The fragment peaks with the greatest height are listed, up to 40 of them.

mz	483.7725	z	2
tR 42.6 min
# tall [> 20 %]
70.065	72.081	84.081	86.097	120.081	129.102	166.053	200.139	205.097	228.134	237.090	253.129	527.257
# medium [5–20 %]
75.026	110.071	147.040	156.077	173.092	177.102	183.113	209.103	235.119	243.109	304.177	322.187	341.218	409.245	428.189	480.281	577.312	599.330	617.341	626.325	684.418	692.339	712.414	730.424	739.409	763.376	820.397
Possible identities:
* NIIVVGQSH (prob. 0.90)
* LNIVGNISH (prob. 0.10)
More than one peptide fits the precursor and some of the fragments.
Chemical formula: C42H71N13O13 | Intensity explained: 37% | Source protein: Interferon regulatory factor 2 (IRF2, P14316) | Stretches of unproven order: N1-I2, G6-Q7
Annotation for the leading candidate: 156.08 -> y1, 243.11 -> y2, 428.19 -> y4, 527.26 -> y5, 626.33 -> y6, 739.41 -> y7, 228.13 -> b2, 341.22 -> b3, 200.14 -> a2, 72.08 -> imm(V), 86.10 -> imm(L/I), 110.07 -> imm(H)
Likely interfering peptide: FGADARALM[+15.9949] [z=2] - 166.05 -> y1, 205.10 -> b2, 577.31 -> y5, 692.34 -> y6, 763.38 -> y7, 820.40 -> y8

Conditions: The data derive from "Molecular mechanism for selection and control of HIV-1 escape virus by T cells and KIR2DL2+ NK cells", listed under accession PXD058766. Organisms in this study: Homo sapiens and Human immunodeficiency virus 1. The study examines how HLA-C*12:02-restricted CD8+ T cells select an HIV-1 Pol escape mutant (PolV472A) and how KIR2DL2+ NK cells recognise cells infected with it. HLA class I immunopeptidomes were profiled from CD4.221-C*12:02 cells infected with wild-type NL4-3 or the PolV472A mutant virus, each sample split into odd and even HPLC fraction pools. The sample: strain: CD4.221-C*12:02; material: B lymphoblastoid cells; treatment: HIV-1 NL4-3 PolV472A infection; genotype: virus Pol V472A mutant; time: 3 days post infection; extract: HLA class I peptides (W6/32 immunoprecipitation); fraction: even fraction pool. Protease: none. Measurements were performed with Q Exactive HF as the instrument.